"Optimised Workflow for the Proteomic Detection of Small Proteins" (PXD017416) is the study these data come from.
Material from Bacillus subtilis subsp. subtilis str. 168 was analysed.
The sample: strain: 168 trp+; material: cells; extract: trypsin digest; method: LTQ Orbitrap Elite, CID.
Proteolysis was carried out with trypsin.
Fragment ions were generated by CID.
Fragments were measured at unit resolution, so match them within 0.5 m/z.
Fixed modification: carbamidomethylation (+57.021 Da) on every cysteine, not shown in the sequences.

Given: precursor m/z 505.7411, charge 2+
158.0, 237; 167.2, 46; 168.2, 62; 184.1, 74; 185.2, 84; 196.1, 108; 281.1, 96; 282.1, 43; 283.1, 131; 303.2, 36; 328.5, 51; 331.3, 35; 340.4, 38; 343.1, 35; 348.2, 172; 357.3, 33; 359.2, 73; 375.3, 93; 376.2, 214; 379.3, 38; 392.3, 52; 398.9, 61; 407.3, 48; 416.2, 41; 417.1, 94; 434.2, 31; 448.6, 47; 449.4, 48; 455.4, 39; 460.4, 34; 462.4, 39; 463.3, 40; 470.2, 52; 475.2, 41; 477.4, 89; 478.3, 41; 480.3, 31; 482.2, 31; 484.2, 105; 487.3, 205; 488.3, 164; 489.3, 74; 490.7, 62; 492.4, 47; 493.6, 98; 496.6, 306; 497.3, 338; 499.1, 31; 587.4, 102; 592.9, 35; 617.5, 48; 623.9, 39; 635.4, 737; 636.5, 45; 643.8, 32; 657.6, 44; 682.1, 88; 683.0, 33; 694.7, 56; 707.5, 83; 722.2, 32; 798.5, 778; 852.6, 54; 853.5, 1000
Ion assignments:
ion	m/z
y1-NH3	158.0
a1	185.2
a2	348.2
y3-H2O	357.3
y3	375.3
b2	376.2
a3	477.4
b3-H2O	487.3
parent-H2O²⁺	496.6
y5-H2O	617.5
y5	635.4
y6	798.5
Interpretation: (+26)-WYEMSIR
How sure: moderate, 80%